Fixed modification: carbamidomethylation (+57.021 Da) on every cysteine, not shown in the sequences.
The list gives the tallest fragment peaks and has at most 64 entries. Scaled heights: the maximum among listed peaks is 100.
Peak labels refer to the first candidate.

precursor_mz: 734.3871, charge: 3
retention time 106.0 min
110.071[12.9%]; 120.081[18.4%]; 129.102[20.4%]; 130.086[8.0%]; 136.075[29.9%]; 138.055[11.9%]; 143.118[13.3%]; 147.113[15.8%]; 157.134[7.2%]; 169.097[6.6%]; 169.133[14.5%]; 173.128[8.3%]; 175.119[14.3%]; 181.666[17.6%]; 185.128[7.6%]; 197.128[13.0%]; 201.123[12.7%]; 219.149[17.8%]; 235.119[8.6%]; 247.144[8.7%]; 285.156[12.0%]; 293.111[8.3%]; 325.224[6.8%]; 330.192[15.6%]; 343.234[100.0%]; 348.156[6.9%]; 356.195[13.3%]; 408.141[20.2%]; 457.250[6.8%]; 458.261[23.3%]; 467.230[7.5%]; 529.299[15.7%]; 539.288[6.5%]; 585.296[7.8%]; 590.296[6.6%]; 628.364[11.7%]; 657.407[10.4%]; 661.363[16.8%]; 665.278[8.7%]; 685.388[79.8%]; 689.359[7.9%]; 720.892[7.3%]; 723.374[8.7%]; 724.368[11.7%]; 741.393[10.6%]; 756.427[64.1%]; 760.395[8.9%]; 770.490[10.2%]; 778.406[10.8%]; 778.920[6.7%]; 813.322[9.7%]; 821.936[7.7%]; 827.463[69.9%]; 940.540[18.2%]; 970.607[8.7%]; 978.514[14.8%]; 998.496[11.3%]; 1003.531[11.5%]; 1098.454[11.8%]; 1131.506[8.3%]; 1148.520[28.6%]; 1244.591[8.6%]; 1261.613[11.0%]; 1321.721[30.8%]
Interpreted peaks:
y1 +K 147.11
y3 +PV 343.23
y4 +D 458.26
y5 +A 529.30
y6 +V 628.36
y7 +G 685.39
y8 +A 756.43
y9 +A 827.46
y10 +L 940.54
b3 +GLN 285.16
b4 +A 356.20
b6 +QT 585.30
b8 +GV 741.39
b11 +YED 1148.52
b12 +L 1261.61
y1-H2O 129.10
y1-NH3 130.09
y3-H2O 325.22
b5-NH3 467.23
b8-H2O 723.37
b8-NH3 724.37
b11-NH3 1131.51
b12-NH3 1244.59
a2 143.12
int LA-CO 157.13
int PV-CO 169.13
int LA 185.13
int PV 197.13
int YE 293.11
int YED 408.14
imm. Y 136.08
Ranked matches:
1) GLNAQTGVYEDLLAAGVADPVK, 99%
Formula: C97H157N25O33; Calculated monoisotopic mass: 2200.1376 Da; Matched intensity: 64%; Termini: one end was not made by the enzyme; Order not shown by the fragments: G1-N3, Q5-T6, G7-V8, Y9-D11, P20-V21

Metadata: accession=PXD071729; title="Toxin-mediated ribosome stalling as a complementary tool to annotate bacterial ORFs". Source species: Mycobacterium tuberculosis H37Rv. Cleaved with trypsin. The experiment used Orbitrap Eclipse as its mass spectrometer.